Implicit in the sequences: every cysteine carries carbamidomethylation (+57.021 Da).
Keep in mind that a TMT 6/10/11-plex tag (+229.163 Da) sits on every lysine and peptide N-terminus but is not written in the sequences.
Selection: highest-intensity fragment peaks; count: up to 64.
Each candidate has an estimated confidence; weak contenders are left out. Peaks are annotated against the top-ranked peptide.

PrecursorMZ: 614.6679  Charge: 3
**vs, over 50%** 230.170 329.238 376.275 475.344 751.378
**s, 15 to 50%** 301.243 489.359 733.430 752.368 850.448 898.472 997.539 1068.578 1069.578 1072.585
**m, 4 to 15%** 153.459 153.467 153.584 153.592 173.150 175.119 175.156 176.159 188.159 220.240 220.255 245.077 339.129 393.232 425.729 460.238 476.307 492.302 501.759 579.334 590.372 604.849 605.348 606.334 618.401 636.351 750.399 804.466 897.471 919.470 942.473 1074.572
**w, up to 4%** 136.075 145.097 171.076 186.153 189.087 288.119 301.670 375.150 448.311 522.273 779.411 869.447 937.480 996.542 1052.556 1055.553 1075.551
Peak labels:
- 376.275: y1+
- 489.359: y2+
- 618.401: y3+
- 733.430: y4+
- 804.466: y5+
- 393.232: b1+
- 492.302: b2+
- 579.334: b3+
- 636.351: b4+
- 751.378: b5+
- 850.448: b6+
- 937.480: b7+
- 919.470: b7-H2O+
- 288.119: internal TAD
- 375.150: internal STAD
- 136.075: imm(Y)
- 230.170: intact tag
What it could be:
1. YVSGDVSTADELK, 99%
PTMs: only the fixed ones; Mass error: -0.3 ppm; Bond coverage: 12 of 12; Measured neutral mass: 1840.982 Da; Cleavage: one end was not made by the enzyme

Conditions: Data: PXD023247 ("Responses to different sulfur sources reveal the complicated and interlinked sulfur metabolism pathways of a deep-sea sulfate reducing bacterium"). The material is from Oceanidesulfovibrio marinus. Sample conditions: run type: fraction series; strain: CS1; material: cells. The digest was prepared with trypsin. Fragment spectra were generated by HCD and measured on Q Exactive Plus.